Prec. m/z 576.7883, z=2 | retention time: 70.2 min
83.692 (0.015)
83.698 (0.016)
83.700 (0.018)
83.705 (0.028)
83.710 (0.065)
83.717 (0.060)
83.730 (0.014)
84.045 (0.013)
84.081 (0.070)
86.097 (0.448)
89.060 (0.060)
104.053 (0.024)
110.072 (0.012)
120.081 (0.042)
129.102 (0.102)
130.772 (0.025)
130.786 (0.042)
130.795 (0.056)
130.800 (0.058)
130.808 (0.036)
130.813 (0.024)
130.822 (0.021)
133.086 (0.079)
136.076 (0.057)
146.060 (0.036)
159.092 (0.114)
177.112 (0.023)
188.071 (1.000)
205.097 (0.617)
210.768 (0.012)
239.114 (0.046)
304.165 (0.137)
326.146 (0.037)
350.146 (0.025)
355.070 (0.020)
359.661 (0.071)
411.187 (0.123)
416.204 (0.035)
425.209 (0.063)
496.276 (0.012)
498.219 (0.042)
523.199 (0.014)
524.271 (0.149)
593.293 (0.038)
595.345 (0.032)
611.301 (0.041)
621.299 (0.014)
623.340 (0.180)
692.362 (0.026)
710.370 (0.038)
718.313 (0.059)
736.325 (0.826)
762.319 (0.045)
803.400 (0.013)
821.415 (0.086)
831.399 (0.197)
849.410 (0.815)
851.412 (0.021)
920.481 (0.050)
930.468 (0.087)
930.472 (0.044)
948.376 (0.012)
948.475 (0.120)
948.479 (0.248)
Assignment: THSPPTDLVW [99%]
Modified residues: none
Elemental formula: C53H77N13O16
Theoretical neutral mass: 1151.5611 Da
Precursor mass error: +0.8 ppm
Share of listed intensity explained: 63%
Cleavages seen: 6 of 9
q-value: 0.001
Protein match: Prelamin-A/C (LMNA, P02545)
Residues: 505-514
Measured neutral mass: 1151.562 Da
Stretches of unproven order: T1-H2, P4-T6
Fragment matches: 205.097 [y1] | 304.165 [y2] | 239.114 [b2] | 326.146 [b3] | 621.299 [b6] | 736.325 [b7] | 849.410 [b8] | 425.209 [b8++] | 948.479 [b9] | 718.313 [b7-H2O] | 359.661 [b7-H2O++] | 831.399 [b8-H2O] | 416.204 [b8-H2O++] | 930.468 [b9-H2O] | 821.415 [a8] | 920.481 [a9] | 411.187 [int PPTD] | 524.271 [int PPTDL] | 623.340 [int PPTDLV] | 86.097 [L/I immonium] | 110.072 [H immonium] | 159.092 [W immonium]

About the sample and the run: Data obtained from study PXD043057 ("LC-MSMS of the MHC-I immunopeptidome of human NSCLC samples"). The origin of the sample is Homo sapiens. Conditions of this sample: material: lung tumor tissue; clinical group: non-small cell lung carcinoma; extract: MHC class I immunoprecipitation (W6/32), eluted peptides. Was there a digestion step? No, the peptides were measured without protease treatment. The instrument in this experiment was orbitrap.